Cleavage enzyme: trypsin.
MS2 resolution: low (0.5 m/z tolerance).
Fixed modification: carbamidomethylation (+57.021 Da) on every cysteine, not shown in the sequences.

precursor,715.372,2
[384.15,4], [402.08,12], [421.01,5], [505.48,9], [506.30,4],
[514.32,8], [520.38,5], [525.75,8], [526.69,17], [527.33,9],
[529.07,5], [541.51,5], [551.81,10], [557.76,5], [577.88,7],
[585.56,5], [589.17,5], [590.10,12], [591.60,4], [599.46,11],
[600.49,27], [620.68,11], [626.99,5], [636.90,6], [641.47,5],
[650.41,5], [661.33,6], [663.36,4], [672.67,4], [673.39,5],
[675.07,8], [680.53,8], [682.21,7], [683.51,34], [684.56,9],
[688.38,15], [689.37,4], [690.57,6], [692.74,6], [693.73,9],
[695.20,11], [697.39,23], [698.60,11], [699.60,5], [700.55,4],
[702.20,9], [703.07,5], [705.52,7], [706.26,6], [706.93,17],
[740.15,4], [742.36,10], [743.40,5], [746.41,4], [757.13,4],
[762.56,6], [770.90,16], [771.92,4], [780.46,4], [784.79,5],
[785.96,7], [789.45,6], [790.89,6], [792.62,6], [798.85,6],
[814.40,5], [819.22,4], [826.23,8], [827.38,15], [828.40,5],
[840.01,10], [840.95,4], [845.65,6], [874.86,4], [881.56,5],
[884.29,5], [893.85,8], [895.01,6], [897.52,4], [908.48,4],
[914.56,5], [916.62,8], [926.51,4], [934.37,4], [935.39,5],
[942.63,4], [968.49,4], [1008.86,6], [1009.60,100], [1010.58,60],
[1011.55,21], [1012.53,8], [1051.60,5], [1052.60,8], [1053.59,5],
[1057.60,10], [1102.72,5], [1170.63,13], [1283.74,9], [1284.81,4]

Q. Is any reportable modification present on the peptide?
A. No, none.

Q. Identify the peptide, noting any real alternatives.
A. RGGGADVEPSMLLK (0.99)

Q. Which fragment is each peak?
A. 514.32 (b6) | 551.81 (y10++) | 688.38 (y6) | 689.37 (y6 isotope) | 742.36 (b8) | 743.40 (b8 isotope) | 908.48 (b10-H2O) | 916.62 (y8) | 926.51 (b10) | 1057.60 (b11) | 1102.72 (y10) | 1170.63 (b12) | 1283.74 (b13) | 1284.81 (b13 isotope)

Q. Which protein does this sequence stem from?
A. Uncharacterized protein (CHLRE_06g255400v5, A0A2K3DMA3), residues 223 to 236.

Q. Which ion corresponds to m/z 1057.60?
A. The m/z 1057.60 peak is b11, meaning the first 11 residues (RGGGADVEPSM), charge 1+.

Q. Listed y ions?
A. y6, y8 and y10.

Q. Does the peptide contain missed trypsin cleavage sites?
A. Yes: after R1 (1 in all).